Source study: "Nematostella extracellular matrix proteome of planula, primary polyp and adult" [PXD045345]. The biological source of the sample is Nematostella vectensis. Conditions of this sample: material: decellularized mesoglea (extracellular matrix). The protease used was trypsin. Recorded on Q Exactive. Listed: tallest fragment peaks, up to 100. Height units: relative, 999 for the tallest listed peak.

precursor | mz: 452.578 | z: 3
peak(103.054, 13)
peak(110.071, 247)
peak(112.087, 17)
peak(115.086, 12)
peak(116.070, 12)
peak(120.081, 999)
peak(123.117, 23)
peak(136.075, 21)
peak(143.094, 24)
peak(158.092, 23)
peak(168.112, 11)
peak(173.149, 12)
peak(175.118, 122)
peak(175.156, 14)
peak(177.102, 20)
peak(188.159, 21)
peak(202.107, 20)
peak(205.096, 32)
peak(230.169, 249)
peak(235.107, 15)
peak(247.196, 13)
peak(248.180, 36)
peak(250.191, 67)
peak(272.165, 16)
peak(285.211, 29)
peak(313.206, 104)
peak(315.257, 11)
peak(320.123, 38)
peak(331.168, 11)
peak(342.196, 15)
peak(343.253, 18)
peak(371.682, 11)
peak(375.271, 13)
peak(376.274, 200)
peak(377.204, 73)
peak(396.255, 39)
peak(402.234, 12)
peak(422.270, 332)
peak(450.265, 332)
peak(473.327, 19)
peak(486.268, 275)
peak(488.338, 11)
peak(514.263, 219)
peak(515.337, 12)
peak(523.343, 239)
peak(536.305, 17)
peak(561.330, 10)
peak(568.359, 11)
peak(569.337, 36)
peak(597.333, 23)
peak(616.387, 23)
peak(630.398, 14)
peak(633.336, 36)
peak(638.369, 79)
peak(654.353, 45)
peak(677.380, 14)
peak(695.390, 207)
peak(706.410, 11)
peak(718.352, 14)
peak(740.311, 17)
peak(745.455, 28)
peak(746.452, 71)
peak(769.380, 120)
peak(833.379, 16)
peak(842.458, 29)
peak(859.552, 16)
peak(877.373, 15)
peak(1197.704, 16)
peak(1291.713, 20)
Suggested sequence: (+229.16)-M(+15.99)HFGDFK(+229.16)
Estimated probability: 0.99
PTMs: a TMT 6/10/11-plex tag on the N-terminus, oxidation on M1 and a TMT 6/10/11-plex tag on K7 | Molecular formula: C57[13C]8H96N12[15N]2O15S | Bond coverage: 6 of 6 | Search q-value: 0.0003 | Protein match: Aerolysin-like C-terminal domain-containing protein (NEMVEDRAFT_v1g244996, A7SFW2) | Location: 259-265 | Taxon: Nematostella vectensis | Observed mass: 1354.712 Da | Residues whose order the peaks leave open: none
Identified fragments: 110.071 = H immonium; 120.081 = F immonium; 177.102 = FG-CO internal; 205.096 = FG internal; 230.169 = whole tag; 320.123 = FGD internal; 331.168 = b3++; 376.274 = y1; 377.204 = b1; 450.265 = b2-CH4SO; 486.268 = a2; 514.263 = b2; 523.343 = y2; 597.333 = b3-CH4SO; 633.336 = a3; 638.369 = y3; 654.353 = b4-CH4SO; 677.380 = y4-H2O; 695.390 = y4; 718.352 = b4; 769.380 = b5-CH4SO; 833.379 = b5; 842.458 = y5